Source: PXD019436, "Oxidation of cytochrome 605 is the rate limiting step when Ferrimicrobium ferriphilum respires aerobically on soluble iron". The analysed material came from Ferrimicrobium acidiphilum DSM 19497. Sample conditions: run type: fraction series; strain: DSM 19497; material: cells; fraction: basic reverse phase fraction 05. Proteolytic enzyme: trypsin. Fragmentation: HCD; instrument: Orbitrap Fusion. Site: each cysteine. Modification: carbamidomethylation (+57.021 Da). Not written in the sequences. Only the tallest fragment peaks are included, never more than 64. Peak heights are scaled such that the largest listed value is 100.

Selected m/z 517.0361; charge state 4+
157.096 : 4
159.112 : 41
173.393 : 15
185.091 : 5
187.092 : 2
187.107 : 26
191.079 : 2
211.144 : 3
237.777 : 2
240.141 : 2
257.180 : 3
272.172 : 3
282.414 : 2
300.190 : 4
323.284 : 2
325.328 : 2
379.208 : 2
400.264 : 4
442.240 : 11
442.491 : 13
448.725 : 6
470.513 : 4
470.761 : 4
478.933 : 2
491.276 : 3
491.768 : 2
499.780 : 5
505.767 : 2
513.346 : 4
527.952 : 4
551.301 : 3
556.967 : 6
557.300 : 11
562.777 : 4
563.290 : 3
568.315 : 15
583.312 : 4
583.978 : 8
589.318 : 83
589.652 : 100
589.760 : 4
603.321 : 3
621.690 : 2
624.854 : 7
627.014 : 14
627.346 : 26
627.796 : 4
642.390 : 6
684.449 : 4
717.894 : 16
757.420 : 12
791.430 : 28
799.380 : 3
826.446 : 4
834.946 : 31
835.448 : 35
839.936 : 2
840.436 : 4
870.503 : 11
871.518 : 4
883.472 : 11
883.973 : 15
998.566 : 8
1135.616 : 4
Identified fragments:
  272.172 y(2) +PR
  400.264 y(3) +K
  513.346 y(4) +I
  257.180 y(4) 2+
  642.390 y(5) +E
  757.420 y(6) +D
  379.208 y(6) 2+
  870.503 y(7) +I
  998.566 y(8) +Q
  499.780 y(8) 2+
  1135.616 y(9) +H
  568.315 y(9) 2+
  624.854 y(10) 2+ +L
  717.894 y(11) 2+ +W
  478.933 y(11) 3+
  791.430 y(12) 2+ +F
  527.952 y(12) 3+
  834.946 y(13) 2+ +S
  556.967 y(13) 3+
  883.472 y(14) 2+ +P
  589.318 y(14) 3+
  442.240 y(14) 4+
  627.014 y(15) 3+ +L
  470.513 y(15) 4+
  187.107 b(2) +SV
  300.190 b(3) +L
  491.276 y(8)-NH3 2+
  826.446 y(13)-NH3 2+
  159.112 a(2)
  157.096 PS-CO internal
  185.091 PS internal
  211.144 LP internal
  442.491 y(14) 4+ iso1
  470.761 y(15) 4+ iso1
  557.300 y(13) 3+ iso1
  589.652 y(14) 3+ iso1
  627.346 y(15) 3+ iso1
  835.448 y(13) 2+ iso1
  883.973 y(14) 2+ iso1
ID: SVLPSFWLHQIDEIKPR (99%)
Mods: none
Mass error: -0.2 ppm
Share of listed intensity explained: 87%
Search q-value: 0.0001
Protein: Gamma-glutamylputrescine oxidoreductase (puuB1, A0A0D8FYB6)
Residues: 2-18